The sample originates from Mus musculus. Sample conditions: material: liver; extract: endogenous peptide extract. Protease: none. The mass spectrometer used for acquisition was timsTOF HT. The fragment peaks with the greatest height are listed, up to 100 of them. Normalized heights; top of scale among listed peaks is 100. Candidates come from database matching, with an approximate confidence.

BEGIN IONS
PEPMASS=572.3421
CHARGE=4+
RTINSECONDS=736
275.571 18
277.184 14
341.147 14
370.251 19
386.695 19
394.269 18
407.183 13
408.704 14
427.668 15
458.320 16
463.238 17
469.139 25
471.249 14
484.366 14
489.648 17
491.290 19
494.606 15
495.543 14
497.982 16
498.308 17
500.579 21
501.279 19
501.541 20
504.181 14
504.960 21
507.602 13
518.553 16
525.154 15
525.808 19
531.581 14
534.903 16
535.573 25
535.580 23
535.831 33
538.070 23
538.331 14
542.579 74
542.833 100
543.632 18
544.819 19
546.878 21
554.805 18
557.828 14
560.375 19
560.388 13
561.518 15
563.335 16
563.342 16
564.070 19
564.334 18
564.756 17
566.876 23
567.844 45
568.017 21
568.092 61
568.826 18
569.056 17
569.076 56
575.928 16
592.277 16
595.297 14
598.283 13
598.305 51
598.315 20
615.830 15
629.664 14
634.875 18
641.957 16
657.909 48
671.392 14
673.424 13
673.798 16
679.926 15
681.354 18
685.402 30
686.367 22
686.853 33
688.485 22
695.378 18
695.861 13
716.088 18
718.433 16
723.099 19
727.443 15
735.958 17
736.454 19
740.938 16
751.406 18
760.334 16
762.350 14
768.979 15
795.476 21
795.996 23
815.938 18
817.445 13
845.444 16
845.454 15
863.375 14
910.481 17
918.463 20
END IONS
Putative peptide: RGQQQVFKGLNDKVKKKALT
ID confidence: 0.90
Share of listed intensity explained: 18% | Bond coverage: 8 of 19 | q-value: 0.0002 | Protein match: Trifunctional enzyme subunit alpha, mitochondrial (Hadha, Q8BMS1) | Protein positions: 399-418 | Taxon: Mus musculus | Neutral mass: 2285.339 Da | Order not shown by the fragments: R1-Q5, F7-K8, G9-D12, V14-K15, K16-A18
Annotated peaks:
m/z 394.27: y7++
m/z 458.32: y8++
m/z 560.38: y5
m/z 564.33: y10-NH3++
m/z 567.84: precursor-H2O++++
m/z 568.09: precursor-NH3++++
m/z 598.31: b5
m/z 657.91: y12++
m/z 685.40: b18+++
m/z 686.37: b12++
m/z 723.10: b19+++
m/z 795.48: y14++